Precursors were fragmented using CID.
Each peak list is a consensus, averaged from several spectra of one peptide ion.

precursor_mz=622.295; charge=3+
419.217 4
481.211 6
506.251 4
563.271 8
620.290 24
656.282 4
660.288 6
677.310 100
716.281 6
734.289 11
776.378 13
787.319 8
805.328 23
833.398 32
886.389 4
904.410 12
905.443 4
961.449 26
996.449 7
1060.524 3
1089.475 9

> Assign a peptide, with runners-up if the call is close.
MVGESTEAVGAGVGGGSSGQK
How sure: very strong, 99%
Could also be: n/a

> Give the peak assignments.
{"419.217": "y4", "506.251": "y5", "563.271": "y6", "620.290": "y7", "660.288": "y8-NH3", "677.310": "y8", "716.281": "b7-H2O", "734.289": "b7", "776.378": "y9", "787.319": "b8-H2O", "805.328": "b8", "833.398": "y10", "886.389": "b9-H2O", "1060.524": "y13", "1089.475": "b12"}